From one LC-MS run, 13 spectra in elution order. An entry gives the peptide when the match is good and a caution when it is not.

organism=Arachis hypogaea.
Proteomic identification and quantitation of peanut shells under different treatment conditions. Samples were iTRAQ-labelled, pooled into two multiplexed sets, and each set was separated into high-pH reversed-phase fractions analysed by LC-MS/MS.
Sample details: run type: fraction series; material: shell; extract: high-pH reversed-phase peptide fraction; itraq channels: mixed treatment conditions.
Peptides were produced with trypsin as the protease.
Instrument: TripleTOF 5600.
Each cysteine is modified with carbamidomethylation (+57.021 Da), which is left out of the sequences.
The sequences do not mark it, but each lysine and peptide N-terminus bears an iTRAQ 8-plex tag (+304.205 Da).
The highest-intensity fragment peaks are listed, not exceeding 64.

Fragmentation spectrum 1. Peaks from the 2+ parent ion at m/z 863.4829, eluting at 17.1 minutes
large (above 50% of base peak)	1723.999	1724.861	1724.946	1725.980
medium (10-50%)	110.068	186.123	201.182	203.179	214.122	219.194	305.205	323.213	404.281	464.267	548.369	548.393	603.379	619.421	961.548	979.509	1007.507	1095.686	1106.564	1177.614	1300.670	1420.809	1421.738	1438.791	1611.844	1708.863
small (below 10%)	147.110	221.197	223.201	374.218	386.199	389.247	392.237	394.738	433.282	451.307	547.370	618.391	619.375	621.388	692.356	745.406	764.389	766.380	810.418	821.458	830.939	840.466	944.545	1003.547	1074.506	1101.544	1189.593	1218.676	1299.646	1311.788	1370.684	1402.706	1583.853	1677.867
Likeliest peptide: SVSADGWVAPK selected as M+1
Estimated confidence: speculative
Labelled peaks: b_1+ (392.237), y_2+ (548.369), y_6-NH3+ (944.545), a_7+ (979.509), b_7+ (1007.507), b_8+ (1106.564), b_9+ (1177.614)

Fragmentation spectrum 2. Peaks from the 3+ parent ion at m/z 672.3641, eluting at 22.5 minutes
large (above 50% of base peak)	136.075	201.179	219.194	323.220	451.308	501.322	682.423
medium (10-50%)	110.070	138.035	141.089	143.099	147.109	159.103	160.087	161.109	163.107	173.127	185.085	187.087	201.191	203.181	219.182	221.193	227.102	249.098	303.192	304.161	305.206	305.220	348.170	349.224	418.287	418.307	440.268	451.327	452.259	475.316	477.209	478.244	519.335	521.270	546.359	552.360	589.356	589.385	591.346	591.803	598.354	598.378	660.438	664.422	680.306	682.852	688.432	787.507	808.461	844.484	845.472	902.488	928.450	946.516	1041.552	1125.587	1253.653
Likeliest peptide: unassigned

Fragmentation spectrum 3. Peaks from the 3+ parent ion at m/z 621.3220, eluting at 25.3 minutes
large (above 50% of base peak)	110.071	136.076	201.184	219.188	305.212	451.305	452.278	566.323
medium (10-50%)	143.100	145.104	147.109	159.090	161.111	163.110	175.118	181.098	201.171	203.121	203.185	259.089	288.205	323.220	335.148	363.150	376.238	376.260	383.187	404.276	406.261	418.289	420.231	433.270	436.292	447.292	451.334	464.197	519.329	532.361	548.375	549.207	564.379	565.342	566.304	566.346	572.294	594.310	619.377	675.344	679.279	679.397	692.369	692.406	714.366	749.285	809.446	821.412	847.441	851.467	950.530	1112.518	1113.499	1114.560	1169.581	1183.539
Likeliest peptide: FNLAGN[Ammonia-loss]HEQEFLR
Estimated confidence: fair
Labelled peaks: imm(H) (110.071), y_1+ (175.118), y_2+ (288.205), tag ion (305.212), b_1+ (452.278), b_2+ (566.323), y_5-NH3+ (675.344), b_3+ (679.397), y_5+ (692.369), y_6+ (821.412), y_9+ (1112.518), y_10+ (1183.539)

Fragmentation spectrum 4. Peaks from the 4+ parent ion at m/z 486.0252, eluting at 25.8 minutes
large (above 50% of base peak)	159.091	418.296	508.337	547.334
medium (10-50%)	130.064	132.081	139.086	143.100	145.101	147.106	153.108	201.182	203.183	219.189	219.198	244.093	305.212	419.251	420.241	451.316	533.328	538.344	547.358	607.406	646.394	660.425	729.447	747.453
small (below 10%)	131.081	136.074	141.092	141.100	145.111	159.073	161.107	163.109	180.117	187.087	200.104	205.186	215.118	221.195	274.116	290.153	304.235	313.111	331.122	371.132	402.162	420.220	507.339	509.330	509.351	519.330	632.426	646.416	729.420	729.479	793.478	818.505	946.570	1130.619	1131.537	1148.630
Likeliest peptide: IEISAQN[Deamidated]SWVGK
Estimated confidence: fair
Lower-ranked matches: IEISAQ[Deamidated]NSWVGK (speculative); IEISAQNSWVGK selected as M+1 (speculative)
Labelled peaks for the leading candidate: imm(W) (159.091), int(AQ) (200.104), int(QN[Deamidated]) (244.093), int(SW) (274.116), tag ion (305.212), int(QN[Deamidated]S) (331.122), int(SAQN[Deamidated]) (402.162), b_1+ (418.296), y_1+ (451.316), y_2+ (508.337), b_2+ (547.334), y_3+ (607.406), a_3+ (632.426), b_3+ (660.425), b_4-H2O+ (729.447), b_4+ (747.453), y_4+ (793.478), b_5+ (818.505), b_6+ (946.570), b_8-H2O+ (1130.619), b_8+ (1148.630)

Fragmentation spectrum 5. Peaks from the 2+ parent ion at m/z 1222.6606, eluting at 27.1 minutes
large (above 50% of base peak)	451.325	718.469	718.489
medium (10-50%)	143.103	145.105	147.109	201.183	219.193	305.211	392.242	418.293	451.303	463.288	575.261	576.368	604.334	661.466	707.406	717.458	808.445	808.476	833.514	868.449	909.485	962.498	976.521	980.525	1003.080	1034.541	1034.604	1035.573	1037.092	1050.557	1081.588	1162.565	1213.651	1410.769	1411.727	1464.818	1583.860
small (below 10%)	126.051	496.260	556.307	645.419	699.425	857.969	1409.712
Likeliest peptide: SAIMTTATTLDNSN[Deamidated]GPIK
Estimated confidence: good
Mods: deamidation on N14 | Error: -0.9 ppm
Labelled peaks: tag ion (305.211), b_1+ (392.242), y_1+ (451.325), b_2+ (463.288), b_3+ (576.368), y_3+ (661.466), b_4+ (707.406), y_4+ (718.469), b_5+ (808.445), y_5+ (833.514), b_6+ (909.485), b_7+ (980.525), b_8+ (1081.588), p-H2O++ (1213.651), b_11+ (1410.769)

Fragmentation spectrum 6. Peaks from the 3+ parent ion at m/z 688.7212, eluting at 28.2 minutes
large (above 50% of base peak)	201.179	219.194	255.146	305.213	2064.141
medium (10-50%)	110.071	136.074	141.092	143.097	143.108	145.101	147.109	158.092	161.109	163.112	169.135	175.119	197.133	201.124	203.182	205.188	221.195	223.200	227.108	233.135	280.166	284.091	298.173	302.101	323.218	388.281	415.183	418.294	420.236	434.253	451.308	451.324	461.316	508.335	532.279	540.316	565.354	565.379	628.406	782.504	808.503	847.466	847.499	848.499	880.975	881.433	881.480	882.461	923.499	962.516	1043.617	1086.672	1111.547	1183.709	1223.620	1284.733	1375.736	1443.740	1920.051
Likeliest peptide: LARPVLGGN[Deamidated]TTFPYPR
Estimated confidence: fair
Labelled peaks: imm(Y) (136.074), y_1-NH3+ (158.092), y_1+ (175.119), y_2-NH3+ (255.146), tag ion (305.213), b_3++ (323.218), b_1+ (418.294), y_4+ (532.279), b_3-NH3+ (628.406), y_7+ (881.433), b_9+ (1183.709), y_11+ (1223.620), b_10+ (1284.733), p+ (2064.141)

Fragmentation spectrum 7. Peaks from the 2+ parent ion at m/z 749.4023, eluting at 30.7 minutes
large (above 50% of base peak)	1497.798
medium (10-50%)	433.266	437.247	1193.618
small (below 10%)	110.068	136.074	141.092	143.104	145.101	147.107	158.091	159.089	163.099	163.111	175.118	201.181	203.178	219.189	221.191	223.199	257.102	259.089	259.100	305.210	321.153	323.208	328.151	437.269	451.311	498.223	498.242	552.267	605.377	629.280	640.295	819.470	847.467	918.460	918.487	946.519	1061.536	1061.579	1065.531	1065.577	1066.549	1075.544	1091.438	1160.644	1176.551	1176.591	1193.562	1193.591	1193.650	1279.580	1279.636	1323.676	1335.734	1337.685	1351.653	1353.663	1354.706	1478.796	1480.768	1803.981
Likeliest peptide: QFN[Ammonia-loss]GLVDVYR
Estimated confidence: fair
Labelled peaks: imm(Y) (136.074), y_1-NH3+ (158.091), y_1+ (175.118), tag ion (305.210), y_2-NH3+ (321.153), b_1+ (433.266), y_3+ (437.247), y_4+ (552.267), b_5+ (847.467), y_8+ (918.460), b_6+ (946.519), b_7+ (1061.536), y_9+ (1065.531), b_8+ (1160.644), b_9+ (1323.676)

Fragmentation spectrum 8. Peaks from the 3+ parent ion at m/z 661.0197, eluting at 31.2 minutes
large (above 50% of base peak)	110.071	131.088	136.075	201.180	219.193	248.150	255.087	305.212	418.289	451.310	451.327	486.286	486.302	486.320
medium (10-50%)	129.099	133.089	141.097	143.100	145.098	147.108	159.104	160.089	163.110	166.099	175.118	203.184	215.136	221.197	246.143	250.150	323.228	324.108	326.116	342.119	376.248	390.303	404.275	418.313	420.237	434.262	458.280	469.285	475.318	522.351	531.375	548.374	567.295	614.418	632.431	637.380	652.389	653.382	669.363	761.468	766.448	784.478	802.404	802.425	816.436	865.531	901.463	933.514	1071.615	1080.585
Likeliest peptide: ILTEN[Deamidated]GFVSNDPTLR
Estimated confidence: good
Mods: deamidation on N5 | Error: -4.9 ppm | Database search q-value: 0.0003
Labelled peaks: y_1+ (175.118), tag ion (305.212), a_1+ (390.303), b_1+ (418.289), y_4+ (486.302), b_2+ (531.375), b_3-H2O+ (614.418), b_3+ (632.431), b_4+ (761.468), y_7+ (802.404), y_8+ (901.463), b_6+ (933.514), b_7+ (1080.585)

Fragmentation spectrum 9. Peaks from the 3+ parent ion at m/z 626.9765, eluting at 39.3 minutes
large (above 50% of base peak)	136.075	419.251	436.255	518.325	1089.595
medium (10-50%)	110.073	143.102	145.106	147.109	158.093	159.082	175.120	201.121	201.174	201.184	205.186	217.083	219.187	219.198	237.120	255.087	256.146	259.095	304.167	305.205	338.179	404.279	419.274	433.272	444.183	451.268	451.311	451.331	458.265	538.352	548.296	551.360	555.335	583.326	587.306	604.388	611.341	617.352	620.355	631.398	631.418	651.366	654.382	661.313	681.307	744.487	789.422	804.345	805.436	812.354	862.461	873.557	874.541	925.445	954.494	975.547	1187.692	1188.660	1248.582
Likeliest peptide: QN[Deamidated]ATSFLMDDIYR
Estimated confidence: firm
Mods: deamidation on N2 | Error: -3.2 ppm | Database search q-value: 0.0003
Labelled peaks: imm(Y) (136.075), y_1-NH3+ (158.093), y_1+ (175.120), y_2+ (338.179), b_1+ (433.272), y_3+ (451.268), b_2+ (548.296), y_5+ (681.307), y_6+ (812.354), y_7+ (925.445), b_6+ (954.494)

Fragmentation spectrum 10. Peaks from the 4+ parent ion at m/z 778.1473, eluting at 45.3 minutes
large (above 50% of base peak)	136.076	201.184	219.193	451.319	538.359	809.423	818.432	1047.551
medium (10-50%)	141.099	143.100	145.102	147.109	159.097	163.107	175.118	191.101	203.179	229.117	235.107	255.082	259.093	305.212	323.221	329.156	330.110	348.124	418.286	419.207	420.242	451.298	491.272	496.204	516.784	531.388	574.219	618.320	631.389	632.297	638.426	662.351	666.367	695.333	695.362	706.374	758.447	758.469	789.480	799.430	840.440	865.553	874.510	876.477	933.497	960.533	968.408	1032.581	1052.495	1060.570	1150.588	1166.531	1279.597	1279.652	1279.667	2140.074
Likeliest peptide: FDQNNENLIIQGDASVSSN[Deamidated]GALQLTR
Estimated confidence: fair
Labelled peaks: y_1+ (175.118), tag ion (305.212), b_3+ (695.362), y_7+ (758.447), y_10+ (1047.551), b_6+ (1052.495), b_7+ (1166.531), b_8+ (1279.597)

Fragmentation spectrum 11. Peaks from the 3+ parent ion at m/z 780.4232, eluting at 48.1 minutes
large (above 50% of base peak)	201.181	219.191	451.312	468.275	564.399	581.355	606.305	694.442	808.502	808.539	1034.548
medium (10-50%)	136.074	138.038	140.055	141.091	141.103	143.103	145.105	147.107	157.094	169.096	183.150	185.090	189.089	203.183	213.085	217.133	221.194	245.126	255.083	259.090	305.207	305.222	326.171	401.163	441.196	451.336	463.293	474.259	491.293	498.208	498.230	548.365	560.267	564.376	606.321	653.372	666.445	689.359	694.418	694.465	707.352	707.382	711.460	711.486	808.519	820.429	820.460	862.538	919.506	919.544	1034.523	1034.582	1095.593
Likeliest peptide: WN[Deamidated]TIVDPLN[Deamidated]GDPFIK
Estimated confidence: firm
Mods: deamidation on N2 and deamidation on N9 | Error: -8.2 ppm | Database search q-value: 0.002
Labelled peaks: int(DPL) (326.171), int(LN[Deamidated]GD) (401.163), int(DPLN[Deamidated]) (441.196), y_1+ (451.312), a_1+ (463.293), b_1+ (491.293), y_2+ (564.399), b_2+ (606.321), y_9++ (653.372), b_3-H2O+ (689.359), y_3-NH3+ (694.442), y_3+ (711.460), y_4+ (808.519), b_4+ (820.460), b_5+ (919.506), b_6+ (1034.548), y_7+ (1095.593)

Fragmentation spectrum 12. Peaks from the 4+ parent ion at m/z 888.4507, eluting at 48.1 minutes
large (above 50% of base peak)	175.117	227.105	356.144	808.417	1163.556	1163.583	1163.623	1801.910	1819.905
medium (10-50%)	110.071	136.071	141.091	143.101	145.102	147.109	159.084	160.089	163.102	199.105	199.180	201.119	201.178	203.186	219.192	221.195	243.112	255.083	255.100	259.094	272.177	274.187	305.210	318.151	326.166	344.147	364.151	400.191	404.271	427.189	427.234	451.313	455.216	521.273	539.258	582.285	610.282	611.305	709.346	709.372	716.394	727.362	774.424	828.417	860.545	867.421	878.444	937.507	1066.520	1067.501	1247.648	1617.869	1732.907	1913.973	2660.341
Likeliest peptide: TDSRPSIAN[Deamidated]LAGENSIIDNLPEEVVANSYR selected as M+1
Estimated confidence: speculative
Lower-ranked matches: TDSRPSIAN[Deamidated]LAGEN[Deamidated]SIIDNLPEEVVANSYR (speculative); TDSRPSIAN[Deamidated]LAGENSIIDN[Deamidated]LPEEVVANSYR (speculative); TDSR[Deamidated]PSIANLAGEN[Deamidated]SIIDNLPEEVVANSYR (speculative)
Labelled peaks for the leading candidate: y_1+ (175.117), tag ion (305.210), int(PEE) (356.144), y_4+ (539.258), y_10++ (582.285), y_5+ (610.282), y_6+ (709.372), b_11++ (716.394), y_7+ (808.417), y_9+ (1066.520), y_10+ (1163.556), b_9+ (1247.648), b_13+ (1617.869), b_15-NH3+ (1801.910), b_16-H2O+ (1913.973)

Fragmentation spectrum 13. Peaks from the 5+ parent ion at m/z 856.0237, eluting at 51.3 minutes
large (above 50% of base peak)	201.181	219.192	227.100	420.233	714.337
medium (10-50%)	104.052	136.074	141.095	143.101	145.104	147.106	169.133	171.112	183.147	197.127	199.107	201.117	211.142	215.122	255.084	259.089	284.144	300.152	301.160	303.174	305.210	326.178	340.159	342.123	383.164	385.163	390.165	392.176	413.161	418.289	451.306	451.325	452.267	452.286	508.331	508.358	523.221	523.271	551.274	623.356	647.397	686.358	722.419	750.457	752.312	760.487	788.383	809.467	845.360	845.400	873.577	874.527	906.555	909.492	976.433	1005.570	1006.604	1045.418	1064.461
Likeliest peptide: DMYMMSVAPEDAPNQPEYVEIGIESGLPVSVN[Deamidated]GK
Estimated confidence: good
Mods: deamidation on N32 | Error: -1.5 ppm | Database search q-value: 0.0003
Labelled peaks: imm(M) (104.052), imm(Y) (136.074), int(EIG) (300.152), tag ion (305.210), int(PNQ) (340.159), int(PED) (342.123), int(PEY) (390.165), int(EYV) (392.176), int(APED) (413.161), b_1+ (420.233), y_1+ (451.325), y_2+ (508.331), a_2+ (523.271), b_2+ (551.274), y_3+ (623.356), a_3+ (686.358), b_3+ (714.337), y_4+ (722.419), y_5+ (809.467), b_4+ (845.400), b_5+ (976.433), y_7+ (1005.570), b_6-H2O+ (1045.418)